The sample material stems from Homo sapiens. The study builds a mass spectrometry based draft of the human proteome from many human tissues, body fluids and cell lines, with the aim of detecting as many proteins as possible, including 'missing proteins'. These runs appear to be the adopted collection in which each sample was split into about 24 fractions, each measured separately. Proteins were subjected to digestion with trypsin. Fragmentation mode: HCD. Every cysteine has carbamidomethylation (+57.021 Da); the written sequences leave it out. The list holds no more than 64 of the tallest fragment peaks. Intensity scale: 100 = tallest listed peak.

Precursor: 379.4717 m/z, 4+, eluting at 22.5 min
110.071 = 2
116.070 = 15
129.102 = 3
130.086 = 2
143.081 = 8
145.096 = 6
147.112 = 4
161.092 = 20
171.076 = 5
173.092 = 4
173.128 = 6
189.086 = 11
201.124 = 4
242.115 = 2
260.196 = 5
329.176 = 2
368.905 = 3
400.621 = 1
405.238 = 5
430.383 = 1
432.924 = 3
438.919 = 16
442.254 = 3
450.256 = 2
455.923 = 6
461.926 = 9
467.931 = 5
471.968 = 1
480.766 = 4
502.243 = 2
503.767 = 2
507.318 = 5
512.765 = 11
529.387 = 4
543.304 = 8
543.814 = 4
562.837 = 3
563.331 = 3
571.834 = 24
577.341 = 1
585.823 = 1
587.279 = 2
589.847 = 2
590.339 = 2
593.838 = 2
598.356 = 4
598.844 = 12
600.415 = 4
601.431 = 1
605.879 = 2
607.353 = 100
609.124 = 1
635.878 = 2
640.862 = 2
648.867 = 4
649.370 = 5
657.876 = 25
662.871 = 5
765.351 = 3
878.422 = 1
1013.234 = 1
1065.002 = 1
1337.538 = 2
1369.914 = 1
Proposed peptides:
* LSTAEREQALRLK (99%)
Mods: none
Calculated mass: 1513.8576 Da
Species: Homo sapiens
Neutral mass: 1513.858 Da
Residues the ladder does not order: R6-Q8, A9-R11
Peak annotations: 147.112 y1 | 260.196 y2 | 600.415 y5 | 507.318 y8++ | 571.834 y9++ | 607.353 y10++ | 405.238 y10+++ | 657.876 y11++ | 438.919 y11+++ | 467.931 y12+++ | 201.124 b2 | 129.102 y1-H2O | 130.086 y1-NH3 | 598.844 y10-NH3++ | 648.867 y11-H2O++ | 173.128 a2 | 145.096 internal TA-CO | 161.092 internal ST-CO | 171.076 internal ST-H2O | 173.092 internal TA | 189.086 internal ST | 649.370 y11-H2O++ isotope